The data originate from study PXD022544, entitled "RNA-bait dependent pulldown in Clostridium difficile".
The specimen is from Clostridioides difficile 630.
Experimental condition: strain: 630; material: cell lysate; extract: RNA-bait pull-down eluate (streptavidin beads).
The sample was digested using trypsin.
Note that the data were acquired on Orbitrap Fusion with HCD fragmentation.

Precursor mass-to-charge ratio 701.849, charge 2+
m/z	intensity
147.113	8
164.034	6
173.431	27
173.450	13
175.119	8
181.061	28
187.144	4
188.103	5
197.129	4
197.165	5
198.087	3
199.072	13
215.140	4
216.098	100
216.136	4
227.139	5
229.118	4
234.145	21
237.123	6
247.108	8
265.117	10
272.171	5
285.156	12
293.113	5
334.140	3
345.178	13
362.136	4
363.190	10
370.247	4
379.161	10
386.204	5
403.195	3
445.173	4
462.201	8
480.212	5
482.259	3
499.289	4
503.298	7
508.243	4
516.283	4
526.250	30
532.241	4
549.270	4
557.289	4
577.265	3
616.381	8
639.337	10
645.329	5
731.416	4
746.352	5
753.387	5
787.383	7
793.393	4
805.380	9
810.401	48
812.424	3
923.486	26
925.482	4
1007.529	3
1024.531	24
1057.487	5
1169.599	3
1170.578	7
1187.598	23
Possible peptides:
#1 SQYTLGNIYESK [99%]
Mods: none
Monoisotopic mass: 1401.6776 Da
Share of listed intensity explained: 69%
Source protein: Multiprotein-complex assembly TPR repeat-containing protein (CD630_21230, Q185R2)
Protein's organism: Clostridioides difficile
Measured neutral mass: 1401.683 Da
Order not shown by the fragments: S1-Q2
Annotated peaks:
  147.113 y1
  187.144 int. TL-CO
  188.103 a2
  197.129 int. TL-H2O
  198.087 b2-H2O
  199.072 b2-NH3
  215.140 int. TL
  216.098 b2
  216.136 y2-H2O
  234.145 y2
  237.123 int. YT-CO
  247.108 int. YT-H2O
  265.117 int. YT
  285.156 int. LGN
  293.113 int. YE
  345.178 y3-H2O
  362.136 b3-NH3
  363.190 y3
  379.161 b3
  386.204 int. TLGN
  462.201 b4-H2O
  480.212 b4
  508.243 y4-H2O
  526.250 y4
  639.337 y5
  746.352 b7-H2O
  753.387 y6
  810.401 y7
  923.486 y8
  1024.531 y9
  1169.599 y10-H2O
  1170.578 y10-NH3
  1187.598 y10